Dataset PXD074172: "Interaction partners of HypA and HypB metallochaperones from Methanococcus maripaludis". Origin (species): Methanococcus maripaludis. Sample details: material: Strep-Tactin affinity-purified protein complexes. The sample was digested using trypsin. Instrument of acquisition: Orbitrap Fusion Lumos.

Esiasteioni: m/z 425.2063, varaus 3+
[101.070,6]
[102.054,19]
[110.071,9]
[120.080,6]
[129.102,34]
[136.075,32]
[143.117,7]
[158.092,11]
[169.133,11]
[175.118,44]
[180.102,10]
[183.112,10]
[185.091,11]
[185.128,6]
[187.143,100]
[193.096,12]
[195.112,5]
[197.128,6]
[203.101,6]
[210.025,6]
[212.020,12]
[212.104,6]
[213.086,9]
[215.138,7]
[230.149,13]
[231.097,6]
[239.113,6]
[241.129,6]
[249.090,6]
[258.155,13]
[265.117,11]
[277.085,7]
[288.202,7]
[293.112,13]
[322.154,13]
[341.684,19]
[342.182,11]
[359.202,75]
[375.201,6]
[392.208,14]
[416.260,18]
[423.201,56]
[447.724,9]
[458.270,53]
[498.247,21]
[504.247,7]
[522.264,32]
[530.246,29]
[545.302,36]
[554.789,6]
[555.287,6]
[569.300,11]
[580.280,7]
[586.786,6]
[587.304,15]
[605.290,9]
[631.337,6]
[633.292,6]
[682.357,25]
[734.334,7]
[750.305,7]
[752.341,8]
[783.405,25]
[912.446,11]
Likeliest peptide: TKYETEVTM[+15.9949]R
Match confidence: 99%
Modifications: oxidation on M9
Elemental formula: C53H88N14O20S
Calculated monoisotopic mass: 1272.6020 Da
Precursor mass error: -3.9 ppm
Explained intensity: 37%
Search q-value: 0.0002
Residues whose order the peaks leave open: Y3-E6
Peak identities: y(3)-CH4SO 359.202, y(3) 423.201, y(4)-CH4SO 458.270, y(1) 175.118, immonium Y 136.075, immonium E 102.054, y(2)-CH4SO 258.155, b(2) 230.149, y(2) 322.154, y(1)-NH3 158.092, b(5)-H2O 605.290, b(6) 752.341, b(6)-H2O 734.334, b(4)-H2O 504.247, y(9)++ 586.786, y(3)++ 212.104, y(3)-H2O++ 203.101, b(3)-H2O 375.201
Looks chimeric with: TLM[+15.9949]ETHEQIR, 3+, precursor 425.21. Ions: b(2) 215.138, y(2) 288.202, y(3) 416.260, y(4) 545.302, y(5) 682.357, y(6) 783.405, y(7) 912.446